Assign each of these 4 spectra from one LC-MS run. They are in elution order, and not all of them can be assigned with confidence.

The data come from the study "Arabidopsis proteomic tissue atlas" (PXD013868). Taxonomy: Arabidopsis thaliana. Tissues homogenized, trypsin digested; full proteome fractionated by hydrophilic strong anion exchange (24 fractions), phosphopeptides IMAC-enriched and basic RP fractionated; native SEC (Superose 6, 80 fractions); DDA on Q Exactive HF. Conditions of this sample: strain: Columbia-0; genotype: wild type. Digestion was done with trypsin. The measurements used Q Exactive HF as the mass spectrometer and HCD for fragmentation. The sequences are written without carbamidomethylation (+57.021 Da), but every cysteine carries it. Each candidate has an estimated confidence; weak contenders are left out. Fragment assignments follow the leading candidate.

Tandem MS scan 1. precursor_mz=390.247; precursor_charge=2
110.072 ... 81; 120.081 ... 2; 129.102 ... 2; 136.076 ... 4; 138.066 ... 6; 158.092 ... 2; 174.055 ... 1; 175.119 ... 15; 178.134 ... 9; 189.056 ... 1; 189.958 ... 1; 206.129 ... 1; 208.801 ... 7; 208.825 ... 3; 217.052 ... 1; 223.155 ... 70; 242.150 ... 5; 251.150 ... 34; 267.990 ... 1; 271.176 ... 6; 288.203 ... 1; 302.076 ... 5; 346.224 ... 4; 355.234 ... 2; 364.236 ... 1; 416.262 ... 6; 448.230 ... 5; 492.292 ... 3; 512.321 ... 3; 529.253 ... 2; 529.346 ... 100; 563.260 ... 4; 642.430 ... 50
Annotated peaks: no assignments
Likeliest peptide: unidentified

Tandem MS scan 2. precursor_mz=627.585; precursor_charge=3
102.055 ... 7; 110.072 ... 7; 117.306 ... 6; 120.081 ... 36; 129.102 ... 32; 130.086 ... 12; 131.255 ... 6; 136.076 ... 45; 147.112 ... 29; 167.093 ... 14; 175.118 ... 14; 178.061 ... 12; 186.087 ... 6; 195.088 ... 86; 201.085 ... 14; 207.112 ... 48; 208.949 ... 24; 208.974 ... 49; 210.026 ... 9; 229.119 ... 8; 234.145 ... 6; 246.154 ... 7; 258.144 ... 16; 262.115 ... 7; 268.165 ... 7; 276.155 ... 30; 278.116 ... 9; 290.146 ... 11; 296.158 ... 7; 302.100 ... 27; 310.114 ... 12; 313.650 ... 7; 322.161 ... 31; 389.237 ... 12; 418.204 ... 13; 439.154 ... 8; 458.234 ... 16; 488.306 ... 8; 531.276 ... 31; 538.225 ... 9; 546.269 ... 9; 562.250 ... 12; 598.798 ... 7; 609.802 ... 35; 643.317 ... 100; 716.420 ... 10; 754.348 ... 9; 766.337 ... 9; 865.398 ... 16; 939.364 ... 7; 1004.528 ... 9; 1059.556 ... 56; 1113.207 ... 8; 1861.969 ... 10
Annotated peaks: no assignments
Likeliest peptide: unidentified

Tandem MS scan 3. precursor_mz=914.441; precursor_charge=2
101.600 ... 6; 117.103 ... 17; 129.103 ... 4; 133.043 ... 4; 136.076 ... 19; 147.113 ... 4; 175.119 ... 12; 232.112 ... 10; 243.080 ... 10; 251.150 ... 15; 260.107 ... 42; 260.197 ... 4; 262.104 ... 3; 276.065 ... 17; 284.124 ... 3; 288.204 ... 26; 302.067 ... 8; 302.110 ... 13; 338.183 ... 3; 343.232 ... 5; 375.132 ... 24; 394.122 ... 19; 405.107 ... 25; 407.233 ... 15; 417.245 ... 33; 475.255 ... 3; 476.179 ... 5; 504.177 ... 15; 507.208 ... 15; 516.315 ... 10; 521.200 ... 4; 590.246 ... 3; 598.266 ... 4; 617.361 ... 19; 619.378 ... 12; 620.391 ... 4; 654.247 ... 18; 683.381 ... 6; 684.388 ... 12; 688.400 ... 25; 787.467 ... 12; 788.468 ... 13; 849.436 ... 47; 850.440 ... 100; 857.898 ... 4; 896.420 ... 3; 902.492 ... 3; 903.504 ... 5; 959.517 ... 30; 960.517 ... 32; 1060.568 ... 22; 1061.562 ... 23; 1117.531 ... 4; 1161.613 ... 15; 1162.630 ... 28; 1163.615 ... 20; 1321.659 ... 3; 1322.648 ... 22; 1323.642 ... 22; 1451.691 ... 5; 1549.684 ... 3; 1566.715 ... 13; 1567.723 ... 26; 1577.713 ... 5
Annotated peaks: 251.150 [b2]; 1566.715 [b15-18]; 1577.713 [y15]; 598.266 [b5]; 1117.531 [y11]; 129.103 [y1-18]; 147.113 [y1]; 857.898 [y16(2+)]; 475.255 [y5]; 338.183 [b3]
Likeliest peptide: LHSEMIAEEEAIGSSPK
Estimated confidence: possible
Likely also present: VCDECTTGDVATVELR, 2+, precursor 912.91. Ions: 175.119 [y1]; 260.107 [b2]; 288.204 [y2]; 375.132 [b3]; 417.245 [y3]; 504.177 [b4]; 516.315 [y4]; 617.361 [y5]; 688.400 [y6]; 787.467 [y7]; 902.492 [y8]; 959.517 [y9]; 1060.568 [y10]; 1161.613 [y11]

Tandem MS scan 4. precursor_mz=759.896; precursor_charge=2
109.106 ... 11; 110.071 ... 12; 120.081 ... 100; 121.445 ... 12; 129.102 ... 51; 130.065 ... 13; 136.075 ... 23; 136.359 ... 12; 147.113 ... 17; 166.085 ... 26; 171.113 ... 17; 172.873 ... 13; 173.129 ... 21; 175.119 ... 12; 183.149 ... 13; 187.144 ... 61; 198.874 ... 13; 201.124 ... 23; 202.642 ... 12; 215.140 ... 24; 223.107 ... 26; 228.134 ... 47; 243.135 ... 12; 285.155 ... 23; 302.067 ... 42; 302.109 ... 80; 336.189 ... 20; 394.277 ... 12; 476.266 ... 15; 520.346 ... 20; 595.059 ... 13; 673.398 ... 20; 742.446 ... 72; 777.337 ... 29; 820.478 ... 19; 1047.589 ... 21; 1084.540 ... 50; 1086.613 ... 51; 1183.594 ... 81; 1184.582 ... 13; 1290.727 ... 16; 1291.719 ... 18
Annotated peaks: no assignments
Likeliest peptide: no confident match